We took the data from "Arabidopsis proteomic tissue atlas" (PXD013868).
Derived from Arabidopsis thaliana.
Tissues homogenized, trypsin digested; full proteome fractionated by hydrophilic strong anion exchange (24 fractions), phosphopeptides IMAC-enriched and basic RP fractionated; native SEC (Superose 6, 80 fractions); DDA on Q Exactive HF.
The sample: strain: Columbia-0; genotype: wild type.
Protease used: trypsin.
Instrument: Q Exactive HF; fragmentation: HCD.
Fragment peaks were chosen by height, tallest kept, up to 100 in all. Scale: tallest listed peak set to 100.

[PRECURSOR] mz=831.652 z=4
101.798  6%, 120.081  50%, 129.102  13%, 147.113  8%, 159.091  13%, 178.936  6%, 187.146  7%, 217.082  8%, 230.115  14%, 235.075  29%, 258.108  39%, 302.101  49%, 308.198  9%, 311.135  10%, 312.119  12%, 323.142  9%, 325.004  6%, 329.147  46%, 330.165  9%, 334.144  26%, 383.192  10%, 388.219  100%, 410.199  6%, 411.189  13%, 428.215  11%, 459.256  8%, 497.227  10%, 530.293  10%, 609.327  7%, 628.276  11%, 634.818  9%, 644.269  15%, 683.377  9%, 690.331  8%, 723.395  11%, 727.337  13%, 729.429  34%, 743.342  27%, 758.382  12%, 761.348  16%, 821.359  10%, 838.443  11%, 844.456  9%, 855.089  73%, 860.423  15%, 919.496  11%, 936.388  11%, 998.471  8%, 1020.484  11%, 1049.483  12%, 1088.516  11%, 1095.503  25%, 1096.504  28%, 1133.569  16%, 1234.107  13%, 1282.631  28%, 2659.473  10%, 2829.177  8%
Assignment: QEAVSM[+15.9949]VPPLFLDVHPDHFVLDMC[+57.0215]AAPGSK (prob. 90%)
Elemental formula: C148H227N37O44S3; Calculated monoisotopic mass: 3322.5825 Da; Cleavages seen: 14 of 29
Explained peaks: {"imm. F": 120.081, "y1-H2O": 129.102, "y1": 147.113, "a2": 230.115, "internal SM[+15.9949]": 235.075, "b2": 258.108, "internal PPL": 308.198, "b3-H2O": 311.135, "b3-NH3": 312.119, "b3": 329.147, "internal VSM[+15.9949]": 334.144, "y4": 388.219, "b4-H2O": 410.199, "y8^2": 411.189, "b4": 428.215, "y5": 459.256, "b5-H2O": 497.227, "y6": 530.293, "b6-H2O": 644.269, "internal PPLFLD": 683.377, "y7": 690.331, "b7-H2O": 743.342, "b7": 761.348, "y8": 821.359, "y23^3": 855.089, "y9": 936.388, "y18^2": 998.471, "y10": 1049.483, "b19^2": 1088.516}